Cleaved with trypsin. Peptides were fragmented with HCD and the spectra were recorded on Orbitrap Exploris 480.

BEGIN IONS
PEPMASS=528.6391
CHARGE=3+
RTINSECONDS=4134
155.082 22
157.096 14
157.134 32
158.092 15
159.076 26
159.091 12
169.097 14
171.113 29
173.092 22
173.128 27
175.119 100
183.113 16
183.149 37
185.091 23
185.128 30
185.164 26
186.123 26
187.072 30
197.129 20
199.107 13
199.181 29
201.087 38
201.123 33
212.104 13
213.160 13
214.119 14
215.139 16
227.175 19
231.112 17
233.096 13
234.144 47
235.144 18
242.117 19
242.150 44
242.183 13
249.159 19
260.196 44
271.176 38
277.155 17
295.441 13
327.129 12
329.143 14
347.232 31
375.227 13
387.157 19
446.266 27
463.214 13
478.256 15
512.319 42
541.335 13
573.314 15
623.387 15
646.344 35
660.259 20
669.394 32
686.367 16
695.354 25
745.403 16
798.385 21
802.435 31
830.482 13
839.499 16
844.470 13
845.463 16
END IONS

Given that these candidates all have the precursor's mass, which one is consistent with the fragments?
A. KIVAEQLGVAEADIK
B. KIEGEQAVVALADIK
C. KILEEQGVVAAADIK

Option: A; peptide: KIVAEQLGVAEADIK. Number of matched b and y ions: 10 for A, 4 for B and 4 for C.

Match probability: 99%
Assigned peaks: [(242.183, "b2"), (260.196, "y2"), (375.227, "y3"), (446.266, "y4"), (541.335, "b5"), (646.344, "y6"), (669.394, "b6"), (745.403, "y7"), (802.435, "y8"), (839.499, "b8")]